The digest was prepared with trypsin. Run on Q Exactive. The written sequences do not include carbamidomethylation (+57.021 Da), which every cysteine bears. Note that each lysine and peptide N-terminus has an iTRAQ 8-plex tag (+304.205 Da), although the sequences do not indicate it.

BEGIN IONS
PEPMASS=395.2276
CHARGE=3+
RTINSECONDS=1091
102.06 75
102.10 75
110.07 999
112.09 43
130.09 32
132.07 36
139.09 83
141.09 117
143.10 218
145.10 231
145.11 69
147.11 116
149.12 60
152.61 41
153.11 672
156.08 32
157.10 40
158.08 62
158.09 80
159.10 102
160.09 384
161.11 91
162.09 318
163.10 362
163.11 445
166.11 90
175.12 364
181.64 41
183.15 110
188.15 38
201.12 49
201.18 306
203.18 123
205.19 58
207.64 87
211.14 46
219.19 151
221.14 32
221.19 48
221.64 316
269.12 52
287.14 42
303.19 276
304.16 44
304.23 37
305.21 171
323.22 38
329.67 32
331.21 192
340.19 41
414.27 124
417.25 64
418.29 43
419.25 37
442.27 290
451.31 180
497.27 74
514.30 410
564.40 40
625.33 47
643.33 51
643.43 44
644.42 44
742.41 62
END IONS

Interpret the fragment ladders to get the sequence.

Taking the precursor at m/z 395.2276 with its charge of 3+, we get a neutral mass of 1182.661 Da.

The y-ion series, read from the C-terminus, with a start of 19.018 (water plus a proton):
y1 175.12: +156.10 = R
y2 304.16: +129.04 = E
y3 417.25: +113.09 = L/I
y4 514.30: +97.05 = P
y5 643.33: +129.03 = E
y6 742.41: +99.08 = V
Subtracting the last y ion from MH+: 441.26 = H with the terminal +304.21

Spectrum assigned to HVEPLER (calc. 1182.666 Da). The ladders do not distinguish L from I.

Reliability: almost certain
Matched peaks: imm. H 110.07, y4 514.30, y1 175.12, b1^2 221.64, b1 442.27, a1 414.27, y1-NH3 158.09, imm. E 102.06, y4-NH3 497.27, y3 417.25, y6 742.41, y5 643.33, y5-H2O 625.33, y2 304.16, imm. R-NH3 112.09, y2-NH3 287.14, int(EPL) 340.19